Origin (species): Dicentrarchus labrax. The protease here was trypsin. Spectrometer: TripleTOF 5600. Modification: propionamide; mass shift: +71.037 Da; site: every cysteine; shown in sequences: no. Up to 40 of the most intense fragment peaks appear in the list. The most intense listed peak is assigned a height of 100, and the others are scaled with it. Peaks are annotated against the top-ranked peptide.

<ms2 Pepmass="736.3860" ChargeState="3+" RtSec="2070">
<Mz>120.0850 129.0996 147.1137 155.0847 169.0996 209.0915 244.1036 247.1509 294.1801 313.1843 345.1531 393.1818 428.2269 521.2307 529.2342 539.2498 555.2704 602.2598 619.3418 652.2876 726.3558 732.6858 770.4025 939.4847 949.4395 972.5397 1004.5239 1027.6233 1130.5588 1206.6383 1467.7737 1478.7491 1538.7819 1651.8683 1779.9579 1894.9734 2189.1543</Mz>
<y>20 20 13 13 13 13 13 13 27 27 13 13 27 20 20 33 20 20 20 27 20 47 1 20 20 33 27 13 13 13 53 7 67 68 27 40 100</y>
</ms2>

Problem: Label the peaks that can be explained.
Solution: 147.1137 = y1, 294.1801 = y2, 313.1843 = b3, 539.2498 = b5-NH3, 619.3418 = y5, 939.4847 = y17-NH3++, 972.5397 = y8, 1004.5239 = y18++, 1130.5588 = b11-H2O, 1206.6383 = y10, 1467.7737 = y13, 1538.7819 = y14, 1651.8683 = y15, 1779.9579 = y16, 1894.9734 = y17

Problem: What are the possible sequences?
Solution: QAIDQIAGGFFSPKQPDLFK
Estimated confidence: 99%

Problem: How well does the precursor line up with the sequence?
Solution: Referenced to the computed m/z of 736.3880, the error is -2.8 ppm.

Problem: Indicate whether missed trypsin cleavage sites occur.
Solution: Yes, 1; the enzyme did not cut after K14.

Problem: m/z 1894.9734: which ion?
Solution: The peak at m/z 1894.9734 is the ion y17, which here means the last 17 residues (DQIAGGFFSPKQPDLFK), charge 1+.

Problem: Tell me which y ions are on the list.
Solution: y1, y2, y5, y8, y10, y13, y14, y15, y16, y17 and y18.